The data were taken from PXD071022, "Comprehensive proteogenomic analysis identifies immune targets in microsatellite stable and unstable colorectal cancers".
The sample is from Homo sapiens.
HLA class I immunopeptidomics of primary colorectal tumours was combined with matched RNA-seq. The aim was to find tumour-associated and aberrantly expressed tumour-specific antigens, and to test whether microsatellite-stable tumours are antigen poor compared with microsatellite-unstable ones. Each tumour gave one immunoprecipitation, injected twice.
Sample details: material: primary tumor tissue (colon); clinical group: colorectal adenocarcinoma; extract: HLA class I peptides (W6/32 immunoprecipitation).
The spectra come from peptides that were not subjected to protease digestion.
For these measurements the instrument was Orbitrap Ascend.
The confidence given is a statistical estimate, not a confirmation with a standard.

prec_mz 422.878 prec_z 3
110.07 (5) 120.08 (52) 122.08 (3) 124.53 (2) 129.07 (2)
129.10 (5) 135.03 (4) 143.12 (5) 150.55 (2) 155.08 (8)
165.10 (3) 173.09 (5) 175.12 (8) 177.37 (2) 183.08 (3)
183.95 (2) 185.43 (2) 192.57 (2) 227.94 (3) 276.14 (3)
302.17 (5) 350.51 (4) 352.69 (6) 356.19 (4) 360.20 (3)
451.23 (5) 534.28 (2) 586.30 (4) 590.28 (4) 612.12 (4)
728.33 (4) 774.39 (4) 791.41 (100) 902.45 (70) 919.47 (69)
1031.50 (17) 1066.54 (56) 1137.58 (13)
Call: EAFQSTRSGQR (prob. 99%)
Cleavages seen: 8 of 10; Protein: Serine/threonine-protein kinase SIK2 (SIK2, Q9H0K1); Protein positions: 471-481; Species: Homo sapiens
Fragment annotation: 175.12: y(1), 360.20: y(3), 302.17: y(5)(2+), 352.69: y(6)(2+), 791.41: y(7), 919.47: y(8), 1066.54: y(9), 356.19: y(9)(3+), 1137.58: y(10), 586.30: y(5)-NH3, 774.39: y(7)-NH3, 902.45: y(8)-NH3, 451.23: y(8)-H2O(2+), 183.08: b(2)-H2O, 173.09: a(2), 276.14: FQ internal, 120.08: immonium F